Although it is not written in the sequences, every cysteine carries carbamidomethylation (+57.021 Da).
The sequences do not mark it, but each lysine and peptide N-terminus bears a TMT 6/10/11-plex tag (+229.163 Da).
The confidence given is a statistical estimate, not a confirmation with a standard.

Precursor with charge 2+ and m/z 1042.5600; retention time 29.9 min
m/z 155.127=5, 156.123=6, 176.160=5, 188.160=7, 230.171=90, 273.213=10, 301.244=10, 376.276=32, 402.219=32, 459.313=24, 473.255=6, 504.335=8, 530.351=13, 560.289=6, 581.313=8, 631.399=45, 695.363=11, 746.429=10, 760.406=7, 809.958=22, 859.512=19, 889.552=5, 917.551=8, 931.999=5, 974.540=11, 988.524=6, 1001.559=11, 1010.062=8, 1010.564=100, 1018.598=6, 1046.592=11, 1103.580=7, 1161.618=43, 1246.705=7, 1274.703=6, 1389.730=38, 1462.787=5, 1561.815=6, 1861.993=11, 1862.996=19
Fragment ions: 376.276 [y1], 402.219 [b2], 473.255 [b3], 560.289 [b4], 917.551 [b5], 1046.592 [b6], 1161.618 [b7], 581.313 [b7^2], 1274.703 [b8], 1389.730 [b9], 695.363 [b9^2], 1561.815 [b11], 459.313 [y2-64], 530.351 [y3-64], 631.399 [y4-64], 746.429 [y5-64], 859.512 [y6-64], 974.540 [y7-64], 1103.580 [y8-64], 889.552 [a5], 1018.598 [a6], 1246.705 [a8], 1010.564 [precursor-64^2], 230.171 [intact tag]
Proposed peptides: {"GDASKEDIDTAM[+15.9949]K": "99%"}
Modifications: oxidation on M12 | Elemental formula: C79[13C]12H153N18[15N]3O31S | Calculated monoisotopic mass: 2083.1076 Da | Error: -1.0 ppm | Backbone bonds with an ion: 10 of 12 | Protein: Hydroxyacyl-coenzyme A dehydrogenase, mitochondrial (Hadh, Q61425) | Neutral mass: 2083.105 Da

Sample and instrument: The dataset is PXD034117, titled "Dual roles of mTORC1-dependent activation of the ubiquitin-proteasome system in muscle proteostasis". Species: Mus musculus. Sample conditions: material: skeletal muscle. Proteins were proteolysed with trypsin. Instrument of acquisition: Q Exactive HF.